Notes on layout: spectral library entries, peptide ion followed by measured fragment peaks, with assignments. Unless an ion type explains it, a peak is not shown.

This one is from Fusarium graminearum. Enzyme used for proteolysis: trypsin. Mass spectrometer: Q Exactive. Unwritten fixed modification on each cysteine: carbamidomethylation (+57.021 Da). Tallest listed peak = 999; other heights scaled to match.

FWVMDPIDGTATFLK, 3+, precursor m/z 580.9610
120.081 405 F immonium
129.103 71 y1-H2O
130.087 59 y1-NH3
147.113 151 y1
159.092 116 W immonium
183.150 213 internal PI-CO
203.121 60 internal VM-CO
211.146 62 internal PI
231.116 45 internal VM
249.124 95 internal TF
256.092 52 internal DGT-H2O
258.162 74 internal WV-CO
260.198 161 y2
274.104 55 internal DGT
286.157 113 internal WV
306.161 390 a2
326.171 157 internal DPI
334.156 769 b2
346.142 93 internal VMD
407.267 216 y3
417.197 59 internal WVM
433.224 326 b3
508.314 214 y4
532.222 65 internal WVMD
564.266 57 b4
579.352 173 y5
661.279 137 b5-H2O
679.291 347 b5
680.402 63 y6
719.414 67 y7-H2O
737.421 390 y7
776.345 125 b6
834.439 230 y8-H2O
852.449 999 y8
965.536 46 y9
Conf.: near certain

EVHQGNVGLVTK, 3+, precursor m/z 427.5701
102.056 75 a1
110.072 464 H immonium
129.103 624 y1-H2O
130.087 291 y1-NH3
143.118 248 internal GL-CO
147.113 505 y1
171.113 196 internal GL
185.165 58 internal LV-CO
201.124 268 a2
213.160 70 internal LV
230.151 215 y2-H2O
237.135 61 internal VH
248.161 999 y2
266.126 106 internal HQ
270.182 194 internal VGL
324.149 59 b6-H2O++
347.230 530 y3
348.167 320 b3-H2O
365.194 94 internal VHQ
366.178 177 b3
371.230 80 internal GLVT
437.189 130 internal HQGN
460.314 214 y4
476.226 288 b4-H2O
494.237 65 b4
517.336 755 y5
533.249 302 b5-H2O
551.259 88 b5
616.406 80 y6
637.306 55 a6
647.291 428 b6-H2O
665.302 294 b6
804.369 60 b8-NH3
Conf.: near certain

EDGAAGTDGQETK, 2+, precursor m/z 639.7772
101.072 143 Q immonium
102.056 520 a1
129.103 359 y1-H2O
227.067 404 b2-H2O
244.094 132 internal DGA
245.078 207 b2
248.160 135 y2
284.088 355 b3-H2O
302.100 301 b3
355.127 441 b4-H2O
562.292 226 y5
677.309 242 y6
778.357 270 y7
835.378 999 y8
888.410 164 y9-H2O
906.420 690 y9
977.448 173 y10
Conf.: near certain

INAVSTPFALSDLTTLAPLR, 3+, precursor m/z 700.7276
158.093 51 y1-NH3
171.113 53 internal AV
175.120 255 y1
183.113 95 internal LS-H2O
186.088 86 internal NA
201.125 62 internal LS
211.108 76 b2-NH3
217.134 112 internal PF-CO
228.135 472 b2
245.129 170 internal PF
285.156 113 internal NAV
299.172 621 b3
316.167 301 internal PFA
368.230 283 y3-NH3
370.245 106 a4
381.215 57 b4-NH3
385.257 619 y3
398.240 104 b4
429.250 108 internal PFAL
439.269 82 y4-NH3
456.294 917 y4
568.310 100 b6-H2O
569.379 525 y5
586.320 71 b6
631.312 225 internal PFALSD
670.428 704 y6
771.474 999 y7
830.442 51 b8
901.479 142 b9
999.586 245 y9
1068.611 72 y10-H2O
1086.617 455 y10
1181.685 50 y11-H2O
1199.712 171 y11
1270.751 126 y12
1514.876 69 y14
Conf.: near certain